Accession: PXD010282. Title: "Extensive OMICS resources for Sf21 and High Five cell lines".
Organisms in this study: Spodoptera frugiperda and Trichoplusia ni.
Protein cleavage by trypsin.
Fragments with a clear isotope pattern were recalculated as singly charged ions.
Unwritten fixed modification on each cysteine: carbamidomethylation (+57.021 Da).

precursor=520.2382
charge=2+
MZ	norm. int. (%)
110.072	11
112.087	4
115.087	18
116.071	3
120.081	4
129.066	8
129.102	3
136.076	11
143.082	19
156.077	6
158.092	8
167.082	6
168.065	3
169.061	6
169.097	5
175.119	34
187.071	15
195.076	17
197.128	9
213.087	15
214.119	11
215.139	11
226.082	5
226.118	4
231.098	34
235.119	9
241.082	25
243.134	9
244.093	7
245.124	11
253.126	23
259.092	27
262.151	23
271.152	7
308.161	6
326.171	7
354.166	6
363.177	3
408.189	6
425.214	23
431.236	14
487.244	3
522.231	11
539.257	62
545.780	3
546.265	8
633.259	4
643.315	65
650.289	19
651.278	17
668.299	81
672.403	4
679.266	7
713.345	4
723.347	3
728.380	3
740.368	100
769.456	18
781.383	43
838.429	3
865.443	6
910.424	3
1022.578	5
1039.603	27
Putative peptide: EEIENYSR (confidence 99%)
PTMs: none | Calculated mass: 1038.4618 Da | Mass error: +0.0 ppm | Bond coverage: 7 of 7 | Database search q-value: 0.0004 | Measured neutral mass: 1038.462 Da | Residues whose order the peaks leave open: none
Interpreted peaks:
immonium R-NH3 112.09
immonium Y 136.08
y1-NH3 158.09
y1 175.12
EI-CO internal 215.14
EN-H2O internal 226.08
a2 231.10
b2-H2O 241.08
EI internal 243.13
EN internal 244.09
y2-NH3 245.12
b2 259.09
y2 262.15
b3-H2O 354.17
y3-NH3 408.19
y3 425.21
y4-NH3 522.23
y4 539.26
y5-H2O 650.29
y5-NH3 651.28
y5 668.30
y6 781.38
y7 910.42